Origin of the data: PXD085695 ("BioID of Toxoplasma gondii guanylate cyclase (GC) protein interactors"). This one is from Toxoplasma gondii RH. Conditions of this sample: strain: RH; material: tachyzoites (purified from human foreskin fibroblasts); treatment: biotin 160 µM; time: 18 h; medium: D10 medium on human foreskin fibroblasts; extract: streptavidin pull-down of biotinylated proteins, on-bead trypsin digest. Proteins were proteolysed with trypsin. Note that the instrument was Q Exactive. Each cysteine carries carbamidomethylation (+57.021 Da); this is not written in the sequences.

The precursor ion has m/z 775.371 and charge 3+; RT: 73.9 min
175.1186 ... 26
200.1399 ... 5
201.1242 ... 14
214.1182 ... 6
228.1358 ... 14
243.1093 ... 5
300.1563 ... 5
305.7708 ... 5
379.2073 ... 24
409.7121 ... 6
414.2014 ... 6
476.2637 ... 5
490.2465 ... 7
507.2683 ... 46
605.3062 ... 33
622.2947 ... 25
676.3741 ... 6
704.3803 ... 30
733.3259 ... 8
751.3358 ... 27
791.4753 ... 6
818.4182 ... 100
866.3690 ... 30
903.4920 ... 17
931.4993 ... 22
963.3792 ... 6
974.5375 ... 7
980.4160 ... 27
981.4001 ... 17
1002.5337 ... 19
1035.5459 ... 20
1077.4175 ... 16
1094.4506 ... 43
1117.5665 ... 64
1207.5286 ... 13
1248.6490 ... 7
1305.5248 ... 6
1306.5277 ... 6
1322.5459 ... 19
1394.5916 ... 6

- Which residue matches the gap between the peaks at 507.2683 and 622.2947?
  Observed difference: 115.0264. Matching residue: aspartate (D). Residue mass: 115.0269.

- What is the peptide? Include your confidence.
  GRVYEVNLADLNNDEDQGFR, secure

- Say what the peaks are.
  y1 = 175.1186, int NL-CO = 200.1399, int VN = 214.1182, int NL = 228.1358, int LAD = 300.1563, y3 = 379.2073, b7++ = 409.7121, int NLAD = 414.2014, b4 = 476.2637, y4-NH3 = 490.2465, y4 = 507.2683, b5 = 605.3062, y5 = 622.2947, a6 = 676.3741, b6 = 704.3803, y6-H2O = 733.3259, y6 = 751.3358, b7 = 818.4182, y7 = 866.3690, b8 = 931.4993, y8-NH3 = 963.3792, a9 = 974.5375, y8 = 980.4160, b9 = 1002.5337, y9-NH3 = 1077.4175, y9 = 1094.4506, b10 = 1117.5665, y10 = 1207.5286, y11-NH3 = 1305.5248, y11-NH3 iso1 = 1306.5277, y11 = 1322.5459

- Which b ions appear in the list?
  b4, b5, b6, b7, b8, b9 and b10.

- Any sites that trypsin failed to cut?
  1 in total, after R2.